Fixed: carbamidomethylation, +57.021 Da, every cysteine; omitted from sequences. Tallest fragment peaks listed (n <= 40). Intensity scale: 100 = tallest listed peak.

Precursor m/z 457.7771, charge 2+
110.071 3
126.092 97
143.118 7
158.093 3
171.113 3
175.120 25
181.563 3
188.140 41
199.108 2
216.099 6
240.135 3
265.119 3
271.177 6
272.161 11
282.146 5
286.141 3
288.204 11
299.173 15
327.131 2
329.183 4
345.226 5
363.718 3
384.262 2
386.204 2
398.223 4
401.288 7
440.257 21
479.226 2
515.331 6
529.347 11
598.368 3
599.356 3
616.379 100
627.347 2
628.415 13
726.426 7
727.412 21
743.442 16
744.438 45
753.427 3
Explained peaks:
- 175.120: y1 +R
- 288.204: y2 +L
- 401.288: y3 +I
- 529.347: y4 +Q
- 616.379: y5 +S
- 744.438: y6 +Q
- 299.173: b2 +K[Acetyl]Q
- 386.204: b3 +S
- 627.347: b5 +QI
- 158.093: y1-NH3
- 384.262: y3-NH3
- 598.368: y5-H2O
- 599.356: y5-NH3
- 726.426: y6-H2O
- 727.412: y6-NH3
- 363.718: y6-H2O²⁺
- 282.146: b2-NH3
- 143.118: a1
- 271.177: a2
- 216.099: int(QS)
- 329.183: int(SQI)
- 126.092: imm. K(ac)-NH3
Call: K[Acetyl]QSQILR
Posterior probability: 95%
Mods: acetylation on K1; Chemical formula: C39H71N13O12; Calculated mass: 913.5345 Da; Mass error: +5.6 ppm; Intensity explained: 73%; Bonds covered: 6 of 6; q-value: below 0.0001; Source protein: RNA polymerase-associated protein LEO1 (LEO1, P38439); Residues: 337-343; Measured neutral mass: 913.540 Da

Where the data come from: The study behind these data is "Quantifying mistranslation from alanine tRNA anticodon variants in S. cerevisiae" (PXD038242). The sample was sourced from Saccharomyces cerevisiae. The peptides come from proteins digested with trypsin. The spectra come from Orbitrap Eclipse, and fragmentation was by HCD.